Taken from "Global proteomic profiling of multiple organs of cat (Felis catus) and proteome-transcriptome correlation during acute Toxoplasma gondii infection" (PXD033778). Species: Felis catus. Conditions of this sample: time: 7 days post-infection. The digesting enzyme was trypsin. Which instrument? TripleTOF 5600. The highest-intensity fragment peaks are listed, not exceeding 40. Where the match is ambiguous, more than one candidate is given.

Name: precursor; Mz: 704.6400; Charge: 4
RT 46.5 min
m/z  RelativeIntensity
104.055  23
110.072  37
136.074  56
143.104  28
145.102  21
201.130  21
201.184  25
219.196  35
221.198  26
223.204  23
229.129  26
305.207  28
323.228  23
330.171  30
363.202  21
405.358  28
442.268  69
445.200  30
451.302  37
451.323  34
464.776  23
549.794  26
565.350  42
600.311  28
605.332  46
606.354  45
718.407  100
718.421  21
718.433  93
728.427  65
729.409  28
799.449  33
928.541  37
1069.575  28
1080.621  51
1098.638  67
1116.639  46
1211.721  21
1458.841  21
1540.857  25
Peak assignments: y1 at 451.323 | y2 at 565.350 | y3 at 728.427 | y4 at 799.449 | b1 at 442.268 | b2 at 605.332 | b3 at 718.421 | b5 at 928.541 | b5^2 at 464.776 | b7 at 1116.639 | b10^2 at 729.409 | b7-H2O at 1098.638 | b8-H2O at 1211.721 | b8-H2O^2 at 606.354 | b11-H2O at 1540.857 | immonium M at 104.055 | immonium H at 110.072 | immonium Y at 136.074
ID: [+304.2054]-HYLPLTSILDTLDVMAYNK[+304.2054] 99%
Mods: an iTRAQ 8-plex tag on the N-terminus and an iTRAQ 8-plex tag on K19; Theoretical neutral mass: 2814.5451 Da; Error: -5.0 ppm; Cleavages seen: 10 of 18; Protein's organism: Felis catus; Neutral mass: 2814.531 Da; Residues the ladder does not order: P4-L5, T6-S7, I8-D10, T11-M15